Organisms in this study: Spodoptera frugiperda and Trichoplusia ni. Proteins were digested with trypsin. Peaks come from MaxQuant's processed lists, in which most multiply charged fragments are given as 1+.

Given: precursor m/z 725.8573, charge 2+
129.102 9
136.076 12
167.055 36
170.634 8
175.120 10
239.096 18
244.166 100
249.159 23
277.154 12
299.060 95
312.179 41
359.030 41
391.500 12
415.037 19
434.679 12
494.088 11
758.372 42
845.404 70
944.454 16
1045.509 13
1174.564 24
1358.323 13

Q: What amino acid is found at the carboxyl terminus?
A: Arginine, written R.

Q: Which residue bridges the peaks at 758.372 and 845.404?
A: The step is 87.032; serine (S) has residue mass 87.032 and matches it.

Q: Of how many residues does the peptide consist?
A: The peptide has 12 residues.

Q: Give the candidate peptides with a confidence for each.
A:
  YLETVSPPHDHR (99%)

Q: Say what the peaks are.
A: y(7) 845.404, y(6) 758.372, y(2) 312.179, y(10) 1174.564, a(2) 249.159, imm Y 136.076, b(2) 277.154, y(1) 175.120

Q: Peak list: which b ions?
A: b2.

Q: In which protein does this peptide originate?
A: THO complex subunit 2 (LOC118263305, A0A9R0CW04, Spodoptera frugiperda), residues 1279 to 1290 (other genes whose proteins hold it: 2).

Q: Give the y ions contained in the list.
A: y1, y2, y6, y7 and y10.